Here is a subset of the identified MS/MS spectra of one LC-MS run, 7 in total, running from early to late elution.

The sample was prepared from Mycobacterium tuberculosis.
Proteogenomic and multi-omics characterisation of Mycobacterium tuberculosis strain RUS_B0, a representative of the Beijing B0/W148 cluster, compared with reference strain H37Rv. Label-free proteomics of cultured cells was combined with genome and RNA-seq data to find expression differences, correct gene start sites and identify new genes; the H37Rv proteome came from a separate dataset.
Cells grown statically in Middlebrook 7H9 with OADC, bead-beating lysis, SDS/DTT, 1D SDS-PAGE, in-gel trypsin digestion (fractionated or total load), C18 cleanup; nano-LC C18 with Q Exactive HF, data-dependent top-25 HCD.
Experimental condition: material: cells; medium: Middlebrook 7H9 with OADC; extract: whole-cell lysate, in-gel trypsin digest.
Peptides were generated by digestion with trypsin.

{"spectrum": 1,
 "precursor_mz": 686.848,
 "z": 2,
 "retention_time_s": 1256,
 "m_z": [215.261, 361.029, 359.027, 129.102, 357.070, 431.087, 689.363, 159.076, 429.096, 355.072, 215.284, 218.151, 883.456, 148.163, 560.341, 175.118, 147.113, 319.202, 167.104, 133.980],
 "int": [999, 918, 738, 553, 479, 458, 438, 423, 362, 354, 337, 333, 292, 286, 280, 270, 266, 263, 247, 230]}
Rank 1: TGLSMGEHAAVTAK
P(correct): 90%
Peak annotations: y1 (147.11), y2 (218.15), y3 (319.20), y6 (560.34), y9 (883.46), b2 (159.08), y1-H2O (129.10)

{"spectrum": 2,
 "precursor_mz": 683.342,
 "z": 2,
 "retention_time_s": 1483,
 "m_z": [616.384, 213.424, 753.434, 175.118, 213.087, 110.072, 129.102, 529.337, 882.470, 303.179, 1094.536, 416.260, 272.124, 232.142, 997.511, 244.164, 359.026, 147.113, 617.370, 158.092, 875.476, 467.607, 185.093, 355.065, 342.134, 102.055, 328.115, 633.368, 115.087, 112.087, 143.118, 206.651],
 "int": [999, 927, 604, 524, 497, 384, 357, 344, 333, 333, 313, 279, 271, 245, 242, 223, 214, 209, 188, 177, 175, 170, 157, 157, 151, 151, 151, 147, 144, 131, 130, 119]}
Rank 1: VGDPDEHSLLAGR
P(correct): 99%
Peak annotations: y1 (175.12), y2 (232.14), y3 (303.18), y4 (416.26), y5 (529.34), y6 (616.38), y7 (753.43), y8 (882.47), y9 (997.51), b3 (272.12), y1-NH3 (158.09), a2 (129.10), internal DP-CO (185.09), internal DP (213.09), internal DPD (328.12), E immonium (102.06), H immonium (110.07), R-NH3 immonium (112.09)

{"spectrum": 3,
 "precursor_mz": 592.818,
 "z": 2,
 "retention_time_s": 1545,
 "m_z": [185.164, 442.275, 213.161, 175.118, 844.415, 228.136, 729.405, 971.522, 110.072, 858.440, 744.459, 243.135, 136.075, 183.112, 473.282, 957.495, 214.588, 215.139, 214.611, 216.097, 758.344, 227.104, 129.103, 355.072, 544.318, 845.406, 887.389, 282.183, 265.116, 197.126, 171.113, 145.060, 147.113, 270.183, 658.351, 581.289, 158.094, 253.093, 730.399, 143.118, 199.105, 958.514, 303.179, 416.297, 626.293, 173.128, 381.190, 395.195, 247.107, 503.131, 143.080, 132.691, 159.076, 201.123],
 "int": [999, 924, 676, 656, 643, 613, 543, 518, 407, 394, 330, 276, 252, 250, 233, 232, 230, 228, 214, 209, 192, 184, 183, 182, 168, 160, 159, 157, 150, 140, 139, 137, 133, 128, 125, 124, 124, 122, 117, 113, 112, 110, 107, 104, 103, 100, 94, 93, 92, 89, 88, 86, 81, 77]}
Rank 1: GAVLGETDPVAR
P(correct): 90%
Peak annotations: y1 (175.12), y4 (442.28), y6 (658.35), y8 (844.42), y9 (957.50), b3 (228.14), y1-NH3 (158.09)

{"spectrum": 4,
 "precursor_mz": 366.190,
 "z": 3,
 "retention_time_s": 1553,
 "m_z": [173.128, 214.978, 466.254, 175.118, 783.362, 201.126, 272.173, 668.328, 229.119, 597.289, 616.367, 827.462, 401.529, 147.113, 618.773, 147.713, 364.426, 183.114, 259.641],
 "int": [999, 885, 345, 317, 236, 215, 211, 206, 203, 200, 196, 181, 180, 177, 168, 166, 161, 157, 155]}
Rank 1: TVLDAMGHPR
P(correct): 99%
Peak annotations: y1 (175.12), y2 (272.17), y4 (466.25), y5 (597.29), y6 (668.33), y7 (783.36), b2 (201.13), b2-H2O (183.11), a2 (173.13), internal LD (229.12)

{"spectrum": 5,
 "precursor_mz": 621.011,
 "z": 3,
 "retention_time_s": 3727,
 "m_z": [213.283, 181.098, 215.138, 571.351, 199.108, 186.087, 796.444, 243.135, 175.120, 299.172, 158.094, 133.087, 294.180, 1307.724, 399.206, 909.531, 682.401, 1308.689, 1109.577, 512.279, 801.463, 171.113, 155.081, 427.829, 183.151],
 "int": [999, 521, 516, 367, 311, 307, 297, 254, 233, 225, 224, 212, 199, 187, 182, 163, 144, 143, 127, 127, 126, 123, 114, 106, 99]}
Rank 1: IEPTLPTAELNGLLHSR
P(correct): 90%
Peak annotations: y1 (175.12), y3 (399.21), y6 (682.40), y7 (796.44), y8 (909.53), y12 (1307.72), b2 (243.14), y1-NH3 (158.09), a2 (215.14)

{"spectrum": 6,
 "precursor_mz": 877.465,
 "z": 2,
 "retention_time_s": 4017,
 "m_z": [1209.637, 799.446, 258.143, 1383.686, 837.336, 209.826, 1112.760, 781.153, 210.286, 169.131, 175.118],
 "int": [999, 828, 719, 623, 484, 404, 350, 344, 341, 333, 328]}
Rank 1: SLGLSSPQNAPWEIVR
P(correct): 90%
Peak annotations: y1 (175.12), y6 (799.45), y10 (1209.64), y12 (1383.69), b3 (258.14)

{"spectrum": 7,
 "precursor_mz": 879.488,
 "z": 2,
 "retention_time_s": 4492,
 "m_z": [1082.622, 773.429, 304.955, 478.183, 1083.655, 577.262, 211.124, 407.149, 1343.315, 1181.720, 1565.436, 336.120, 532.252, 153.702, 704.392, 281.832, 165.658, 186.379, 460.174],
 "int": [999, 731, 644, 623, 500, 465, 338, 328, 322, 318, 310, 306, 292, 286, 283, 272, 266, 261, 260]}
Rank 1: DGYAAVVPVLPLSDTIK
P(correct): 90%
Peak annotations: y7 (773.43), y11 (1181.72), b3 (336.12), b4 (407.15), b6 (577.26), b5-H2O (460.17)